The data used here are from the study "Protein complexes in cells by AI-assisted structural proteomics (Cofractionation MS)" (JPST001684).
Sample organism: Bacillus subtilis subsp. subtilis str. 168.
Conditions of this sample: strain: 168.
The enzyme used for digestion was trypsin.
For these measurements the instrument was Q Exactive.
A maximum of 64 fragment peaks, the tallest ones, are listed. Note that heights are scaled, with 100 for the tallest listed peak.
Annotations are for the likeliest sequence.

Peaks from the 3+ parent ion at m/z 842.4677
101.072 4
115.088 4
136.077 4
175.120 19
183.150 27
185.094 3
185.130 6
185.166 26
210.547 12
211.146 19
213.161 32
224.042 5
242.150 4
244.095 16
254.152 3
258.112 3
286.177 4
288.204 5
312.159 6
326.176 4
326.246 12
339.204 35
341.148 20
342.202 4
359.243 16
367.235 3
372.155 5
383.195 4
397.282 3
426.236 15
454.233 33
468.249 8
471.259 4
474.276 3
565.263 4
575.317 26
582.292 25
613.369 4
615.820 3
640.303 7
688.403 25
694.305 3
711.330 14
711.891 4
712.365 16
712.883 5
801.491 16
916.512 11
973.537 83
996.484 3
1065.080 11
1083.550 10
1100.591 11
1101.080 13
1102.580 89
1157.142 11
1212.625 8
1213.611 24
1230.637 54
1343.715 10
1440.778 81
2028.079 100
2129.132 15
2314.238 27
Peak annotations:
y18+ 2028.079
b2+ 213.161
a2+ 185.166
y1+ 175.120
y19+ 2129.132
b3+ 326.246
y20++ 1100.591
y19++ 1065.080
y21++ 1157.142
y2+ 288.204
imm(Q) 101.072
y5+ 613.369
imm(Y) 136.077
int(LAT) 286.177
int(PEV) 326.176
int(EVL) 342.202
b4+ 397.282
Assignment: VILATPSGARPAWLSQTYPEVLR
Estimated probability: 90%
Mods: none
Elemental formula: C116H185N31O32
Error: +0.4 ppm
Backbone bonds with an ion: 7 of 22
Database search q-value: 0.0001
Taxon: Bacillus subtilis
Precursor neutral mass: 2524.381 Da
Residues whose order the peaks leave open: V1-I2, P6-Y18, P19-V21